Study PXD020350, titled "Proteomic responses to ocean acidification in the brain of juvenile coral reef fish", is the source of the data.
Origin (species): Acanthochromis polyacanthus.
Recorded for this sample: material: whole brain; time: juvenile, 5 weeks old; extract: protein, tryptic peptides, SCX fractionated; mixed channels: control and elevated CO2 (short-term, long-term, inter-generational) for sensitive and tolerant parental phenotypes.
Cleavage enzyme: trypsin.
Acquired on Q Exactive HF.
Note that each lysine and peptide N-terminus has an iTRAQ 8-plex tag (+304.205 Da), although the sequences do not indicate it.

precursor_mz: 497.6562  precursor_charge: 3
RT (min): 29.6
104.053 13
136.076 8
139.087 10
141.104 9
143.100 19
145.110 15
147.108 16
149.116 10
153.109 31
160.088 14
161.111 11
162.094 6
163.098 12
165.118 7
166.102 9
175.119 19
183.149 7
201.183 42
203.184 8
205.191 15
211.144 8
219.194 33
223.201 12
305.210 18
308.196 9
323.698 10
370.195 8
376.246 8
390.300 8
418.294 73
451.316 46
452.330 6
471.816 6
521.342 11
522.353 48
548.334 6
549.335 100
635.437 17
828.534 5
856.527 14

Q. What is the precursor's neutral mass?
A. It is 1489.947 Da, since (m/z − 1.00728) × 3 gives that value.

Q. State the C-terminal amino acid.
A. It is lysine (K).

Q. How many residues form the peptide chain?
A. Number of residues: 8.

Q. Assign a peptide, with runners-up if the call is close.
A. LMPPLIAK
Confidence: secure
Alternatives: none

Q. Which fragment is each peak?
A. y1 451.316 | y2 522.353 | y3 635.437 | y6(2+) 471.816 | b1 418.294 | b2 549.335 | b5 856.527 | a1 390.300 | a2 521.342 | a5 828.534 | int. PL-CO 183.149 | int. PL 211.144 | int. PPL 308.196 | M immonium 104.053 | intact tag 305.210